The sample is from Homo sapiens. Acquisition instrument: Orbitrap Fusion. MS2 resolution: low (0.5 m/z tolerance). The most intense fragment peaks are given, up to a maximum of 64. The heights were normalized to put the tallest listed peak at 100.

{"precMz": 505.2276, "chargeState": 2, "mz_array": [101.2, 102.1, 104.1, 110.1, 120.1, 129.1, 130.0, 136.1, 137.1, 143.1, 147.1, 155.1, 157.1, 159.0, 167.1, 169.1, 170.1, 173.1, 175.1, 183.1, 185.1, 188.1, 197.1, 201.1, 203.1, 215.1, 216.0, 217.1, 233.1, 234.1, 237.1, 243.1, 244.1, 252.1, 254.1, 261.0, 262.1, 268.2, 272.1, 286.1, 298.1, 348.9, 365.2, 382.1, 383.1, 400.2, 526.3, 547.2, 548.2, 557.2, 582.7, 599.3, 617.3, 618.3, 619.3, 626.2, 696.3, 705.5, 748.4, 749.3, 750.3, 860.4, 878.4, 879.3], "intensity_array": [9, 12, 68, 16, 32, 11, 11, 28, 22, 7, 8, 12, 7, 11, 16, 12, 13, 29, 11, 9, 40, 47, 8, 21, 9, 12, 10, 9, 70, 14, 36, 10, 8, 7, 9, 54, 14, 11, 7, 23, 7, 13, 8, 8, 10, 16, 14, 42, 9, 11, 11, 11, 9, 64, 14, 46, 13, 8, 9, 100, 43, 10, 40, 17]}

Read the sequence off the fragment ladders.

A precursor at m/z 505.2276 with charge 2+ means a neutral mass of 1008.441 Da.

Stepping through the y ions from the C-terminus, beginning from water plus a proton (19.018):
y? 185.1: +166.1 = a gap (residues unknown)
y? 286.1: +101.0 = T
y? 400.2: +114.1 = N
y? 547.2: +147.0 = F
y? 618.3: +71.1 = A
y? 749.3: +131.0 = M
y? 878.4: +129.1 = E
Beyond the last y ion, up to the whole peptide (MH+): 131.0 = M

These steps get as far as MEMAFNT{166.1}, leaving the gaps open.

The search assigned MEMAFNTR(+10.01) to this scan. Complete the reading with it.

R(+10.01) weighs 166.109, for the gap of 166.1.
The peptide's calculated mass is 1008.440 Da.

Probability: 0.99
Fragment matches: 120.1 = imm. F, 167.1 = y1-18, 185.1 = y1, 233.1 = a2, 243.1 = b2-18, 261.0 = b2, 268.2 = y2-18, 286.1 = y2, 383.1 = y3-17, 400.2 = y3, 547.2 = y4, 548.2 = y4 isotope, 618.3 = y5, 619.3 = y5 isotope, 749.3 = y6, 750.3 = y6 isotope, 860.4 = y7-18, 878.4 = y7, 879.3 = y7 isotope